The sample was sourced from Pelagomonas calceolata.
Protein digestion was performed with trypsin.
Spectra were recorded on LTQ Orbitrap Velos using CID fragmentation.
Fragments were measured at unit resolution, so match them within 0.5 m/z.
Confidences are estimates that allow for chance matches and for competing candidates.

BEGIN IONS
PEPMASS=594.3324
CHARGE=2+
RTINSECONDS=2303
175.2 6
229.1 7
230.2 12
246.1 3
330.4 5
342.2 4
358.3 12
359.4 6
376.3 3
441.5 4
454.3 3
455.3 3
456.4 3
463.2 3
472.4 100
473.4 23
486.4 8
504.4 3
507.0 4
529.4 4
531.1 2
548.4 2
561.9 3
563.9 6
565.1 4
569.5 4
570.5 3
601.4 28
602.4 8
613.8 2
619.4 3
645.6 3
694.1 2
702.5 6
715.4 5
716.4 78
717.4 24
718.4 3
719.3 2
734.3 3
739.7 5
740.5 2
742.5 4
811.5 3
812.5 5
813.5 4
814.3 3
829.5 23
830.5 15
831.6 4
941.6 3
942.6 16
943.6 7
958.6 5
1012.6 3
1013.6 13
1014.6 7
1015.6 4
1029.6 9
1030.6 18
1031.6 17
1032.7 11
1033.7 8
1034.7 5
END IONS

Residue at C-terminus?
It is arginine (R).

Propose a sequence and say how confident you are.
[+229.1629]-QQDDLLAR (99%)

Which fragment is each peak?
- 175.2: y1+ +R
- 472.4: y4+ +LLA
- 702.5: y6+ +DD
- 830.5: y7+ +Q
- 358.3: b1+ +[+229.1629]-Q
- 486.4: b2+ +Q
- 601.4: b3+ +D
- 716.4: b4+ +D
- 829.5: b5+ +L
- 942.6: b6+ +L
- 1013.6: b7+ +A
- 569.5: y5-H2O+
- 811.5: b5-H2O+
- 473.4: y4+ isotope
- 602.4: b3+ isotope
- 717.4: b4+ isotope
- 831.6: y7+ isotope
- 943.6: b6+ isotope
- 1014.6: b7+ isotope

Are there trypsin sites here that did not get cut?
No, none.

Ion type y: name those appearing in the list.
y1, y4, y6 and y7.

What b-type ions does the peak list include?
b1, b2, b3, b4, b5, b6 and b7.

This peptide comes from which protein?
EF-hand domain-containing protein (PECAL_1P29220, A0A8J2WUT0), residues 204 to 211.